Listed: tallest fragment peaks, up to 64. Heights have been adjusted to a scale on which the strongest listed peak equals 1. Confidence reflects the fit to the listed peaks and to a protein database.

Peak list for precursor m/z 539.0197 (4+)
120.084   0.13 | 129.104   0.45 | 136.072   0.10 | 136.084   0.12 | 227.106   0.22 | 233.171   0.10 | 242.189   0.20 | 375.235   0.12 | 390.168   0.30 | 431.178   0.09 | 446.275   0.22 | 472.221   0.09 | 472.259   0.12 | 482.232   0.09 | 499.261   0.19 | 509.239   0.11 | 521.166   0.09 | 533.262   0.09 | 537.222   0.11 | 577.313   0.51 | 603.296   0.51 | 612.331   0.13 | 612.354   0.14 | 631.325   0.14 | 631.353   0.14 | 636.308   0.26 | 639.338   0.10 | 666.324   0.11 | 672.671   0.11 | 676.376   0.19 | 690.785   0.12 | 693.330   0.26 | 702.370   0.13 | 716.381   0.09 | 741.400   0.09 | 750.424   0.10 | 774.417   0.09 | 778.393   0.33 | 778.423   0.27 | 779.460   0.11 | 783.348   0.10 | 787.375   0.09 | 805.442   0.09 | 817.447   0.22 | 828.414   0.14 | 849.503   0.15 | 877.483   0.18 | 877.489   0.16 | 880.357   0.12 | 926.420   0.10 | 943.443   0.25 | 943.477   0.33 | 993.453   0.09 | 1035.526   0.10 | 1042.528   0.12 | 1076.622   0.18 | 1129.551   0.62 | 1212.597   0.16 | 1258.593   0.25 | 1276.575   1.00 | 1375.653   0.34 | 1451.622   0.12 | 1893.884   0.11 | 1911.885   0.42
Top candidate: LKPEYFVM[+15.9949]SVDSELSHQK
P(correct): 99%
Chemical formula: C96H149N23O31S
Theoretical neutral mass: 2152.0511 Da
Precursor mass error: -0.6 ppm
Measured neutral mass: 2152.050 Da
Fragment ions: {"1276.575": "y_11+", "1129.551": "y_10+", "129.104": "y_1-H2O+", "1911.885": "y_16+", "1375.653": "y_12+", "390.168": "internal-PEY", "778.423": "b_6+", "636.308": "internal-PEYFV", "1258.593": "y_11-H2O+", "943.443": "y_8+", "242.189": "b_2+", "499.261": "y_4+", "877.483": "b_7+", "828.414": "y_7+", "612.354": "y_5+", "631.353": "b_5+", "1042.528": "y_9+", "1893.884": "y_16-H2O+", "750.424": "a_6+", "926.420": "y_8-NH3+", "431.178": "internal-VDSE", "741.400": "y_6+", "482.232": "y_4-NH3+", "472.221": "y_8++"}

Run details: The sample was sourced from Fasciola hepatica. Digested with trypsin.